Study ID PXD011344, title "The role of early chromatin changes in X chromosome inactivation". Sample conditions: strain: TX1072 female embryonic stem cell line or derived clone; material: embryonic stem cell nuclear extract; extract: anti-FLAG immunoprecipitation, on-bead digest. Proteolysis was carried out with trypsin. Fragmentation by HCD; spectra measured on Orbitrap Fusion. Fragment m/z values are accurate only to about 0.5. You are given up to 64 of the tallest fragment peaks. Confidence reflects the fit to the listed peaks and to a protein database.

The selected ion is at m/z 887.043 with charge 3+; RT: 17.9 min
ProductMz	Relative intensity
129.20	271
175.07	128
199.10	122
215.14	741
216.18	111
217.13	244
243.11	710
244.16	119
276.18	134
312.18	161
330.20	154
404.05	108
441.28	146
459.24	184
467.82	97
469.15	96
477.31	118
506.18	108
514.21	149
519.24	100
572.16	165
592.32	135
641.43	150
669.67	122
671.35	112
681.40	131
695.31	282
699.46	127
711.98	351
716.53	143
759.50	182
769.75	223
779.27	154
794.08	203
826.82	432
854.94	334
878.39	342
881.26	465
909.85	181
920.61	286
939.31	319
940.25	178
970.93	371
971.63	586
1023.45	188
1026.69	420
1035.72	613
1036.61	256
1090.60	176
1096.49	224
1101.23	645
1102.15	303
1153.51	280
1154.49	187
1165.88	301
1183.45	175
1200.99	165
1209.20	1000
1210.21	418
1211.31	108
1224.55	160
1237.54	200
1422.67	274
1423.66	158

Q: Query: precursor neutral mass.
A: 2658.107 Da, where the mass equals 3 times (m/z − 1.00728).

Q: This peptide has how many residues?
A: Number of residues: 25.

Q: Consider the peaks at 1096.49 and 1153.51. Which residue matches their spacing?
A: Measured gap 57.02 versus residue mass 57.02: a match to glycine (G).

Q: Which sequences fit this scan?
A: LESEMETDCKAPTAGSGQECSTQEK 99%

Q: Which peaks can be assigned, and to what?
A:
y2 276.18
y5 592.32
y6 695.31
y10 1096.49
y11 1153.51
y12 1224.55
y14 1422.67
y14^2 711.98
y18^2 920.61
y19^2 970.93
y20^2 1035.72
y21^2 1101.23
y22^2 1165.88
y23^2 1209.20
b2 243.11
b3 330.20
b4 459.24
b11 1237.54
y1-H2O 129.20
b3-H2O 312.18
b4-H2O 441.28
b5-H2O 572.16
a2 215.14
p-H2O^3 881.26
y11 13C 1154.49
y14 13C 1423.66

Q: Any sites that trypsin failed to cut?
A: The chain stayed uncut after K10, which makes 1.

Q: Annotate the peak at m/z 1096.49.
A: Peak at m/z 1096.49, assigned y10: the last 10 residues (SGQECSTQEK), charge 1+.